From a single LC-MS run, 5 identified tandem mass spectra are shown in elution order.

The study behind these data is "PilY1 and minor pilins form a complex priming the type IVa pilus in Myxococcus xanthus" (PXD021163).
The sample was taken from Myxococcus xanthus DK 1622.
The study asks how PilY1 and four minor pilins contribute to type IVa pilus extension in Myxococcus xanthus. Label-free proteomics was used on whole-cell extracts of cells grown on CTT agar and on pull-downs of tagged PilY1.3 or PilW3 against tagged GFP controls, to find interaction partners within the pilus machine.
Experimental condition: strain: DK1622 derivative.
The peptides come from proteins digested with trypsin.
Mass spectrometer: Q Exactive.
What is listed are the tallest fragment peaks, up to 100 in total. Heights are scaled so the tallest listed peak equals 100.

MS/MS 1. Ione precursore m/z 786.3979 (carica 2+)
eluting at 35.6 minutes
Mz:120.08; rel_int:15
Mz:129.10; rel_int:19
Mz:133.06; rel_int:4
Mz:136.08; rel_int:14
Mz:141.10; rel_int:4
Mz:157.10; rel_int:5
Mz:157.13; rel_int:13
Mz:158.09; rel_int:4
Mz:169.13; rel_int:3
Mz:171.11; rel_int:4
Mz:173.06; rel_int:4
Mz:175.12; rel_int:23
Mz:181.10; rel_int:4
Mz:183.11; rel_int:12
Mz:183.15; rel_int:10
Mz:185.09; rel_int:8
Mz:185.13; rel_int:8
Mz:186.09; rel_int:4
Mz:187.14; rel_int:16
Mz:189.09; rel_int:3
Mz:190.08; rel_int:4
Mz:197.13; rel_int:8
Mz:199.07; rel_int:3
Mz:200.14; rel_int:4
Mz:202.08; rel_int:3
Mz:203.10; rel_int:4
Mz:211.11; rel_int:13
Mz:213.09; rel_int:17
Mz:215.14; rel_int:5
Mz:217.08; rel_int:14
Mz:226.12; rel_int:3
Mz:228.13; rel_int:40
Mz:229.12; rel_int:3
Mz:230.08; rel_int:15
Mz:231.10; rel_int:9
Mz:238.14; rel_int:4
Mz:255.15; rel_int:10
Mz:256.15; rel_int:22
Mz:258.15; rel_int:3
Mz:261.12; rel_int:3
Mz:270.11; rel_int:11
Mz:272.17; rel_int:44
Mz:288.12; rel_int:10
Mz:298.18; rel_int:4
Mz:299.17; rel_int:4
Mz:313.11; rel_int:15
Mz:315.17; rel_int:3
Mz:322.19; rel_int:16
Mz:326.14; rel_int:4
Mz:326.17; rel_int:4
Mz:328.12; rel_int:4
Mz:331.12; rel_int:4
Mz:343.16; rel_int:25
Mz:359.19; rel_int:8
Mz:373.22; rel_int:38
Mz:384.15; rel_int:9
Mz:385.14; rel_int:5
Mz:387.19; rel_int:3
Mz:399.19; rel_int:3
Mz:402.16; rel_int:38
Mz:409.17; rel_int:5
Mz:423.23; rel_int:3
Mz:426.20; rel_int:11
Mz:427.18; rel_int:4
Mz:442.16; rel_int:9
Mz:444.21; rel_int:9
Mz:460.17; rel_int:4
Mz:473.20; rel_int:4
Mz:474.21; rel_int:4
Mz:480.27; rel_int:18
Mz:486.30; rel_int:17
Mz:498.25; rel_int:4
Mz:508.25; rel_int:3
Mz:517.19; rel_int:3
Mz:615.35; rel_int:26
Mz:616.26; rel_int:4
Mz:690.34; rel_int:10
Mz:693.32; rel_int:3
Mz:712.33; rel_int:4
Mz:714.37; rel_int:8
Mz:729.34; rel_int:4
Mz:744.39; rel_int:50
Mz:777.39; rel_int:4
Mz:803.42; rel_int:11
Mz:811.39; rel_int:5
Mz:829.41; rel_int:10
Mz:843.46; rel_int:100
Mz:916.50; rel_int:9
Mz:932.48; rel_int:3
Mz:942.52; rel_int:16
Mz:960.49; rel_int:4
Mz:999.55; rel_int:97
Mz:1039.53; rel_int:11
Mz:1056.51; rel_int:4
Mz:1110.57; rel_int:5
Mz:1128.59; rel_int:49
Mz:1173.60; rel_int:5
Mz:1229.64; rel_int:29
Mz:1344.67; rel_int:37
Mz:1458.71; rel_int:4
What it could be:
1. INDTEGVVEEITPR, probability 99%
Modified residues: none; Precursor mass error: -1.7 ppm; Source protein: Transporter, small conductance mechanosensitive ion channel (MscS) family (MXAN_0606, Q1DEP9); Protein's organism: Myxococcus xanthus
Ions assigned: internal GV-CO = 129.10, internal GV = 157.10, y1-NH3 = 158.09, y1 = 175.12, internal IT-CO = 187.14, internal DT-CO = 189.09, internal IT-H2O = 197.13, internal DT-H2O = 199.07, a2 = 200.14, internal ND-CO = 202.08, internal TE-CO = 203.10, b2-NH3 = 211.11, internal TE-H2O = 213.09, internal IT = 215.14, internal DT = 217.08, b2 = 228.13, internal VE = 229.12, internal ND = 230.08, internal TE = 231.10, y2-NH3 = 255.15, internal TEG-H2O = 270.11, y2 = 272.17, internal TEG = 288.12, internal NDT-H2O = 313.11, a3 = 315.17, b3-NH3 = 326.14, internal NDT = 331.12, b3 = 343.16, y3 = 373.22, b4-H2O = 426.20, b4-NH3 = 427.18, b4 = 444.21, internal NDTE = 460.17, y4 = 486.30, y5 = 615.35, b7 = 729.34, y6 = 744.39, precursor-H2O²⁺ = 777.39, b8-NH3 = 811.39, y7 = 843.46, y8 = 942.52, y9 = 999.55, y10-H2O = 1110.57, y10 = 1128.59, y11 = 1229.64, y12 = 1344.67, y13 = 1458.71

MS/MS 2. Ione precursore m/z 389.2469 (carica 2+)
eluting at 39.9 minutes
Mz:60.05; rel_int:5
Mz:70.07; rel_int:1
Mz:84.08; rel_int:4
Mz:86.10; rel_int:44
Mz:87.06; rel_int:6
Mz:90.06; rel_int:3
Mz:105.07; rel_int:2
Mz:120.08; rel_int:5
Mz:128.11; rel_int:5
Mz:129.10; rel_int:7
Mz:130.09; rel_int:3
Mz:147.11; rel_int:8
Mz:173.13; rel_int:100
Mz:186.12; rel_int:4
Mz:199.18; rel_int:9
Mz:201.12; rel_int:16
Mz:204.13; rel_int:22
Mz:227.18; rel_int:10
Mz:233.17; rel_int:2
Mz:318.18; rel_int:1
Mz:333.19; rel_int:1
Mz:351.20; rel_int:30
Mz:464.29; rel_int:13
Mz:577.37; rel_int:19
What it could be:
1. SIILFGK, probability 99%
Modified residues: none; Precursor mass error: -0.5 ppm; Source protein: MotA/TolQ/ExbB proton channel family protein (MXAN_6862, Q1CX94); Protein's organism: Myxococcus xanthus
Ions assigned: a1 = 60.05, immonium K-NH3 = 84.08, immonium L/I = 86.10, immonium F = 120.08, y1-H2O = 129.10, y1-NH3 = 130.09, y1 = 147.11, a2 = 173.13, y2-H2O = 186.12, internal II-CO = 199.18, b2 = 201.12, y2 = 204.13, internal II = 227.18, internal LFG = 318.18, y3-H2O = 333.19, y3 = 351.20, y4 = 464.29, y5 = 577.37

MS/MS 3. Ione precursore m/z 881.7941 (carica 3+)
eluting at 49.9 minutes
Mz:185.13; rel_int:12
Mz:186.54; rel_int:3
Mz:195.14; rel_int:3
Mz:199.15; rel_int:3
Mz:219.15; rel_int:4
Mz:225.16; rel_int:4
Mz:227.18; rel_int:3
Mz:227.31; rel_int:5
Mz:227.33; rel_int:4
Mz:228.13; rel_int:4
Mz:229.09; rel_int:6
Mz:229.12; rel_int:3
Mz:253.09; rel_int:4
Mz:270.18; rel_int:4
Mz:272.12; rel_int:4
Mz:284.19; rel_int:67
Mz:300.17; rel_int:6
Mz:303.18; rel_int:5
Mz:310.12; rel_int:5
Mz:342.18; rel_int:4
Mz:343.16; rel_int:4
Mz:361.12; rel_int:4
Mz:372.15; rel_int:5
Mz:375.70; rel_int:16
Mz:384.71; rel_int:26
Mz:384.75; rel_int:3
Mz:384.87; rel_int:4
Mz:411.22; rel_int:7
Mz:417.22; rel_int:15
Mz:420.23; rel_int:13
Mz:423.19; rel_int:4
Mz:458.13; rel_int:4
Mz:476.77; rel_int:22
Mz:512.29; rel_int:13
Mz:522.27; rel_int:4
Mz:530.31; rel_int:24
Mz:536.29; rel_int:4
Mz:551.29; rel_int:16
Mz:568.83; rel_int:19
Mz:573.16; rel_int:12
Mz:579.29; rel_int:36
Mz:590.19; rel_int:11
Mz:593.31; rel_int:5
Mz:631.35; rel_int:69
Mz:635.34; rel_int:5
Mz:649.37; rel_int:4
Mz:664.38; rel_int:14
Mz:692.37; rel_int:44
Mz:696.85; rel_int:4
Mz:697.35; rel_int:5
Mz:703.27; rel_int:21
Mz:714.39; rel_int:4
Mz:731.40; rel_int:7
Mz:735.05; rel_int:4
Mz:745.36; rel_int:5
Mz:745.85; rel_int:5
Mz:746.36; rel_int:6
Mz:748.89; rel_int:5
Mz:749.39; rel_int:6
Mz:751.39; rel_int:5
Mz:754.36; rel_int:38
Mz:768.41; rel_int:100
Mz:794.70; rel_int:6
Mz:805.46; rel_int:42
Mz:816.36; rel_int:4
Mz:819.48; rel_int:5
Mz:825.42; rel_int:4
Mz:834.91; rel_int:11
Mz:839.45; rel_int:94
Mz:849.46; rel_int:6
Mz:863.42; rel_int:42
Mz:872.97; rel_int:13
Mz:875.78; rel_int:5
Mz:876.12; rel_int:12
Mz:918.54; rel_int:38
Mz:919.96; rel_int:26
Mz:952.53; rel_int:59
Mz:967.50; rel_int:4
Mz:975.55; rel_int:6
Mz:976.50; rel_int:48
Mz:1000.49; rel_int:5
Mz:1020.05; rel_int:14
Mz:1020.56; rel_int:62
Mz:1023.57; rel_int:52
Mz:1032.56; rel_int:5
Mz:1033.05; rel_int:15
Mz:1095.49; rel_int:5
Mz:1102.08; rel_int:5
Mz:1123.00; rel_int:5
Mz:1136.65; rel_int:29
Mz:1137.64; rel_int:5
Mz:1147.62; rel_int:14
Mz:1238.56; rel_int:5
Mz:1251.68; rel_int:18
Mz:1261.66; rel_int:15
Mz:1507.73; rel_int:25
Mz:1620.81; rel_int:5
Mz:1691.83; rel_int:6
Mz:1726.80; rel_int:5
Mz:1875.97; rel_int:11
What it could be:
1. VAVGDHILLGGDNMDLALAHTLNQR, probability 99%
Modified residues: none; Precursor mass error: +0.2 ppm; Source protein: Heat shock protein 70 family protein (MXAN_5322, Q1D1K1); Protein's organism: Myxococcus xanthus
Ions assigned: internal LA = 185.13, internal IL = 227.18, internal LN = 228.13, internal DL = 229.12, internal DH = 253.09, b3 = 270.18, internal VGD = 272.12, y2 = 303.18, internal GDH = 310.12, internal AVGD = 343.16, internal DNM = 361.12, y6-H2O²⁺ = 375.70, y6²⁺ = 384.71, y7-H2O²⁺ = 411.22, y3 = 417.22, y7²⁺ = 420.23, y8²⁺ = 476.77, y9²⁺ = 512.29, y4 = 530.31, a6 = 551.29, y10²⁺ = 568.83, b6 = 579.29, y5 = 631.35, a7 = 664.38, b7 = 692.37, b14²⁺ = 696.85, b14²⁺ isotope = 697.35, b15-H2O²⁺ = 745.36, b15-NH3²⁺ = 745.85, y13²⁺ = 748.89, y13²⁺ isotope = 749.39, y6-NH3 = 751.39, b15²⁺ = 754.36, y6 = 768.41, b8 = 805.46, y15²⁺ = 834.91, y7 = 839.45, y16²⁺ = 863.42, precursor-H2O³⁺ = 875.78, precursor-NH3³⁺ = 876.12, b9 = 918.54, y17²⁺ = 919.96, y8 = 952.53, y18-H2O²⁺ = 967.50, b10 = 975.55, y18²⁺ = 976.50, y9 = 1023.57, y19²⁺ = 1033.05, y10 = 1136.65, b12 = 1147.62, y11 = 1251.68, b13 = 1261.66, b15 = 1507.73, b16 = 1620.81, b17 = 1691.83, b19 = 1875.97

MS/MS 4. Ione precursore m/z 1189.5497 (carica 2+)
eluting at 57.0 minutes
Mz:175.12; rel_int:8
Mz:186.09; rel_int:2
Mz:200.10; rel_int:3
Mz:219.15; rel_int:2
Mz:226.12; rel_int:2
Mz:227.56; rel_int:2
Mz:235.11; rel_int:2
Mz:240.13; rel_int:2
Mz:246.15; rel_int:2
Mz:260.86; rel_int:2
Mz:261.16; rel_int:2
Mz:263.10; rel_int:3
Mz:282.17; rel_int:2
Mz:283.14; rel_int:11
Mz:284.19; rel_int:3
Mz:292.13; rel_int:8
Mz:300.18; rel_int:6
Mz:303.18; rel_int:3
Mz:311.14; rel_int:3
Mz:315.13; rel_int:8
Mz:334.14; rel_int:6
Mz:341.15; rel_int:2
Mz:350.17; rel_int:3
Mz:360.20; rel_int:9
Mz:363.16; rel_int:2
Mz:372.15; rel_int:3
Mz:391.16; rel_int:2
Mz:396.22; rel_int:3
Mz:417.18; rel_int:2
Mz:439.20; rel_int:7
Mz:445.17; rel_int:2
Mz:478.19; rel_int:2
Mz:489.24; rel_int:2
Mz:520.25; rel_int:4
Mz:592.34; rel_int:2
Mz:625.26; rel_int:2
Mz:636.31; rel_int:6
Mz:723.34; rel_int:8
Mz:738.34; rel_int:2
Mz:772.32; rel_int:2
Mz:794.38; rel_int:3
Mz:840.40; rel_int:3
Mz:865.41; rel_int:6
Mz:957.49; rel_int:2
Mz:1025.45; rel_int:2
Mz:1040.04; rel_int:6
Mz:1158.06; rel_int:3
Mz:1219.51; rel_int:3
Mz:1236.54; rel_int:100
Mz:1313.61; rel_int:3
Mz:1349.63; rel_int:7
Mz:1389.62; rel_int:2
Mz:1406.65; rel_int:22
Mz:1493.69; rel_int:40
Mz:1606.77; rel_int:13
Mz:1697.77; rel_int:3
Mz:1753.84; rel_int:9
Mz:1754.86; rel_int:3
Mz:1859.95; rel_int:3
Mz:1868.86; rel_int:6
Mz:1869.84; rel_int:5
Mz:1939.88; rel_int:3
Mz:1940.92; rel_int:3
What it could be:
1. FYQADFLSGLPNC(+57.02)AASFENAR, probability 99%
Modified residues: carbamidomethylation on C13; Precursor mass error: +2.2 ppm; Source protein: Uncharacterized protein (MXAN_1365, Q1DCK1); Protein's organism: Myxococcus xanthus
Ions assigned: y1 = 175.12, internal NA = 186.09, internal QA = 200.10, internal SF = 235.11, y2 = 246.15, internal FL = 261.16, internal DF = 263.10, a2 = 283.14, internal YQ = 292.13, b2 = 311.14, internal QAD = 315.13, internal ADF = 334.14, y3 = 360.20, internal FEN = 391.16, b3 = 439.20, internal YQAD = 478.19, y4 = 489.24, b5 = 625.26, y5 = 636.31, y6 = 723.34, y14-H2O²⁺ = 738.34, b6 = 772.32, y7 = 794.38, y8 = 865.41, y9 = 1025.45, y11-NH3 = 1219.51, y11 = 1236.54, y12 = 1349.63, y13-NH3 = 1389.62, y13 = 1406.65, y14 = 1493.69, y15 = 1606.77, y16 = 1753.84, y17 = 1868.86, y18 = 1939.88

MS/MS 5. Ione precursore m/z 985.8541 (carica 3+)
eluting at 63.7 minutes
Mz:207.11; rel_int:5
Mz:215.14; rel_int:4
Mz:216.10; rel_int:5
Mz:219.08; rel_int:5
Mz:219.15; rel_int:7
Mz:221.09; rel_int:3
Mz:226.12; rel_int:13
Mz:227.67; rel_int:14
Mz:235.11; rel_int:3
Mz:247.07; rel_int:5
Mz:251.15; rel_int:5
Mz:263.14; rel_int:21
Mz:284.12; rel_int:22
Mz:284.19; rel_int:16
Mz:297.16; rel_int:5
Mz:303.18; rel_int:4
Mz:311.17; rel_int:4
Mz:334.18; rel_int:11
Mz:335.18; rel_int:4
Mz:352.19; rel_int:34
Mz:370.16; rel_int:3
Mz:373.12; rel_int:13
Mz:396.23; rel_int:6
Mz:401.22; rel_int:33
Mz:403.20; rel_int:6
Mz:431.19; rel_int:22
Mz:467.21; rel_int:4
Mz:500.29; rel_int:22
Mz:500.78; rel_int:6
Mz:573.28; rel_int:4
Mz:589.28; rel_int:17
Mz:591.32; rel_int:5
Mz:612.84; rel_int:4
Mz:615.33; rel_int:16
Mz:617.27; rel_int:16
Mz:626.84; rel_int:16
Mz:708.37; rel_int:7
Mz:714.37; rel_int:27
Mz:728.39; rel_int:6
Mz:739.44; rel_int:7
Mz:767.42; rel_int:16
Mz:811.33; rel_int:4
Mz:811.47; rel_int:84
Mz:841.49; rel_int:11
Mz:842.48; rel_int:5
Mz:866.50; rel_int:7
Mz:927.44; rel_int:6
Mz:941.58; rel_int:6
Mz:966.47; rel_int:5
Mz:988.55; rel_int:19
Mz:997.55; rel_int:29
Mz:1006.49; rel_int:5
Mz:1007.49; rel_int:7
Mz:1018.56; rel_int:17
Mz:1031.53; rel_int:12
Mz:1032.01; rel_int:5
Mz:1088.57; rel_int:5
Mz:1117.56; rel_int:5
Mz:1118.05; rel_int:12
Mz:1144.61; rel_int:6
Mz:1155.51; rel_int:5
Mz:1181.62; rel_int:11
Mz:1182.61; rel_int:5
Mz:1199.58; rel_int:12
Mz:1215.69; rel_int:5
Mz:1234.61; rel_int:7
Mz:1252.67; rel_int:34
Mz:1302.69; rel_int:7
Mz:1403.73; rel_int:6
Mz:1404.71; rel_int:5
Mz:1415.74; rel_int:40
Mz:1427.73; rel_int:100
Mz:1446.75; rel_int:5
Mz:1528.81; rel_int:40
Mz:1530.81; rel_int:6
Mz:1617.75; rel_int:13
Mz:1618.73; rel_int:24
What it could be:
1. IHAPLGGTITGYAYIPGEFWPVNPASVK, probability 90%
Modified residues: none; Precursor mass error: +2.5 ppm; Source protein: Phosphatidylserine decarboxylase proenzyme (psd, Q1D614); Protein's organism: Myxococcus xanthus
Ions assigned: internal YA-CO = 207.11, internal TI = 215.14, internal GGT = 216.10, internal GY = 221.09, internal YA = 235.11, b2 = 251.15, internal PGE = 284.12, internal PVN = 311.17, internal PGEF = 431.19, b11-H2O²⁺ = 500.78, b12²⁺ = 591.32, internal PGEFW = 617.27, b13²⁺ = 626.84, b14²⁺ = 708.37, y13²⁺ = 714.37, y8 = 811.47, b9-H2O = 842.48, y9 = 997.55, b11 = 1018.56, y10 = 1144.61, b12 = 1181.62, b13 = 1252.67, b14 = 1415.74, y13 = 1427.73, b15 = 1528.81